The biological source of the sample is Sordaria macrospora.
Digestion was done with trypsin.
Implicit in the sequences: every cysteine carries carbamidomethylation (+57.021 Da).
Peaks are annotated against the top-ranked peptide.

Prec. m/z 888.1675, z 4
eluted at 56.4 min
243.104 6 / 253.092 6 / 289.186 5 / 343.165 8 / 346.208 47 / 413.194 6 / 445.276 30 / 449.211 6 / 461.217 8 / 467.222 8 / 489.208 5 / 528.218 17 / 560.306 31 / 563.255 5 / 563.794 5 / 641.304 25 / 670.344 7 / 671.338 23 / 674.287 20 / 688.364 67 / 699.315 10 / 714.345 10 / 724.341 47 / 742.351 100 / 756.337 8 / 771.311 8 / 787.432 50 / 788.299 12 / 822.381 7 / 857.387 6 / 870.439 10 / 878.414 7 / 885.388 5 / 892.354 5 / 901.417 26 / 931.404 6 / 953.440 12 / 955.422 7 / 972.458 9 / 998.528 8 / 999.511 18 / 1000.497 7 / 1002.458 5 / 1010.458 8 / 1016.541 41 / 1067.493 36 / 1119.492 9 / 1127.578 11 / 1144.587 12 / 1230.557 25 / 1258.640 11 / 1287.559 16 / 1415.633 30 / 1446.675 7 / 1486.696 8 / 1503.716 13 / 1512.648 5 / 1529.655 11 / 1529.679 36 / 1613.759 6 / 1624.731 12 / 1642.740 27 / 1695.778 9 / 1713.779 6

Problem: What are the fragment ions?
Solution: 742.351: b6, 688.364: y7, 787.432: y8, 724.341: b6-H2O, 346.208: y4, 1016.541: y10, 1529.679: b15, 1067.493: b11, 560.306: y6, 445.276: y5, 1415.633: b14, 1642.740: b16, 641.304: b5, 1230.557: b12, 671.338: y7-NH3, 999.511: y10-NH3, 528.218: b4, 1287.559: b13, 1503.716: y15, 1144.587: y11, 1624.731: b16-H2O, 953.440: b9, 1258.640: y12, 1127.578: y11-NH3, 699.315: b14-H2O^2+, 1695.778: b17-H2O, 998.528: y10-H2O, 1010.458: b10, 1486.696: y15-NH3, 467.222: int. HDLT, 756.337: b15-H2O^2+, 670.344: y7-H2O, 878.414: b8-H2O, 1446.675: y29-NH3^2+, 822.381: b7-NH3, 413.194: b3, 253.092: int. HD, 857.387: b17^2+, 1713.779: b17, 489.208: int. PGGGGY, 289.186: y3, 563.794: y11-H2O^2+, 1512.648: b15-NH3

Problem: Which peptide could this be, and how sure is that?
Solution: {"FQHDLTPGGGGYGQNIAM(+15.99)WGSTNQQTVQDVGAAK": "99%"}

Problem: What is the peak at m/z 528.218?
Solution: mz=528.218; ion=b4; description=the first 4 residues (FQHD), charge 1+

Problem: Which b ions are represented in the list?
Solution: b3, b4, b5, b6, b9, b10, b11, b12, b13, b14, b15, b16 and b17.

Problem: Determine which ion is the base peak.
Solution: What appears at m/z 742.351 is b6, namely the first 6 residues (FQHDLT), charge 1+.